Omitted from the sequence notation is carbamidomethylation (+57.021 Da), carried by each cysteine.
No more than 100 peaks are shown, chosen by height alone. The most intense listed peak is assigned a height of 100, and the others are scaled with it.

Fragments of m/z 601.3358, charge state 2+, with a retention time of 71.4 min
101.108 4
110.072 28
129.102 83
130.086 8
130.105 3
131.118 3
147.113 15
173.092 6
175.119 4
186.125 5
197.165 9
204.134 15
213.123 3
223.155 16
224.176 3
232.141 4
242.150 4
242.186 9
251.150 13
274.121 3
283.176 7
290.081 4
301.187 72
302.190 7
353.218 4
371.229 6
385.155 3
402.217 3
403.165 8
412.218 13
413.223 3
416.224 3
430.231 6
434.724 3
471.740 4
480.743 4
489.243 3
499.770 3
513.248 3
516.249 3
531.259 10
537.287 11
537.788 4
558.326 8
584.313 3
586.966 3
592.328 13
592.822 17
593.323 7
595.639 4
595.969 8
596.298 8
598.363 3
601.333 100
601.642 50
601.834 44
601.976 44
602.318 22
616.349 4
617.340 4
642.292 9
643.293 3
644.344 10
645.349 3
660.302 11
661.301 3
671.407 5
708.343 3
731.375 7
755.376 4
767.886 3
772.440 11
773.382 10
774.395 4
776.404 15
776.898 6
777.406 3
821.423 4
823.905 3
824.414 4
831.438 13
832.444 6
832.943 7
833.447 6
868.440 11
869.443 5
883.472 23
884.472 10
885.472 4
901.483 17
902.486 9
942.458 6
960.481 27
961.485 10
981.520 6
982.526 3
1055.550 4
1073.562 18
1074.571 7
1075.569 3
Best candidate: KLECLKEPGK (confidence 99%)
Explained intensity: 65%
Source protein: Calcium-binding tyrosine phosphorylation-regulated protein (CABYR, O75952)
Observed mass: 1200.657 Da
Residues the ladder does not order: none
Explained peaks:
  147.113 y1
  204.134 y2
  301.187 y3
  430.231 y4
  558.326 y5
  671.407 y6
  831.438 y7
  416.224 y7++
  960.481 y8
  480.743 y8++
  1073.562 y9
  537.287 y9++
  242.186 b2
  371.229 b3
  531.259 b4
  644.344 b5
  772.440 b6
  901.483 b7
  499.770 b8++
  1055.550 b9
  129.102 y1-H2O
  130.086 y1-NH3
  186.125 y2-H2O
  283.176 y3-H2O
  412.218 y4-H2O
  471.740 y8-H2O++
  224.176 b2-H2O
  353.218 b3-H2O
  513.248 b4-H2O
  883.472 b7-H2O
  101.108 a1
  616.349 a5
  592.328 prec-H2O++
  592.822 prec-NH3++
  601.333 prec++
  274.121 internal-CL
  290.081 internal-EC
  385.155 internal-LEC-H2O
  402.217 internal-CLK
  403.165 internal-LEC
  516.249 internal-LECL
  130.105 y1-H2O isotope
  302.190 y3 isotope
  413.223 y4-H2O isotope
  537.788 y9++ isotope
  593.323 prec-NH3++ isotope
  601.834 prec++ isotope
  645.349 b5 isotope
  832.444 y7 isotope
  884.472 b7-H2O isotope
  885.472 b7-H2O 2nd isotope
  902.486 b7 isotope
  961.485 y8 isotope
  1074.571 y9 isotope
  1075.569 y9 2nd isotope

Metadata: The analysed material came from Homo sapiens. Conditions of this sample: material: ejaculated spermatozoa. Proteins were digested with trypsin. Fragmentation used: HCD.